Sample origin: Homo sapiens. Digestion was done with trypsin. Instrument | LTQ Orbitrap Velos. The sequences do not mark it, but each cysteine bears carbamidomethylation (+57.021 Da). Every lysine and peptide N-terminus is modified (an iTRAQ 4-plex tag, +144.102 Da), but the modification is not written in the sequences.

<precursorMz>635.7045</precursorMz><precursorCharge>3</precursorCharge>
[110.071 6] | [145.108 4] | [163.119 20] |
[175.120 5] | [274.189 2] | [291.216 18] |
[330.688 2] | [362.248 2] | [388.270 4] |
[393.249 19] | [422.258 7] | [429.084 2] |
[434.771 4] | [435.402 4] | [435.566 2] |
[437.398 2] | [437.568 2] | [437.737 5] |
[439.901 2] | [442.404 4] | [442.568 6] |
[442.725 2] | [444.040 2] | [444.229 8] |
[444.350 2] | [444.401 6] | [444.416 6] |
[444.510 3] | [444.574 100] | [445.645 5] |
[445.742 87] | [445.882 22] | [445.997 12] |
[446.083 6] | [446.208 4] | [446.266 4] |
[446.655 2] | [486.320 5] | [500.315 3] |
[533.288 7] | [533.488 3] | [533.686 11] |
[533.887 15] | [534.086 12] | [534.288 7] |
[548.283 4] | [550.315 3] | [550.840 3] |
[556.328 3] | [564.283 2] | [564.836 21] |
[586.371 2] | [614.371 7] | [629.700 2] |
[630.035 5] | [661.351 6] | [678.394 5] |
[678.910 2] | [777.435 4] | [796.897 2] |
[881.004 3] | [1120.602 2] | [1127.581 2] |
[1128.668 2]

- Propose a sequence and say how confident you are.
  RKPDTIEVQQMK 99%

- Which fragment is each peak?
  274.189 (y1-NH3), 291.216 (y1), 393.249 (b4^2+), 422.258 (y2), 434.771 (b5-H2O^2+), 500.315 (b6^2+), 533.288 (y3-NH3), 550.315 (y3), 556.328 (b7-NH3^2+), 564.836 (b7^2+), 614.371 (b8^2+), 629.700 (p-H2O^3+), 630.035 (p-NH3^3+), 661.351 (y4-NH3), 678.394 (b9^2+), 1128.668 (b7)

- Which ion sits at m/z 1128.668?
  Peak m/z 1128.668 -> b7: the first 7 residues (RKPDTIE), charge 1+.

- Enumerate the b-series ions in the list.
  b4, b6, b7, b8 and b9.

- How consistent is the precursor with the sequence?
  Calculated m/z 635.7032 implies an error of +2.0 ppm.

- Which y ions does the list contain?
  y1, y2 and y3.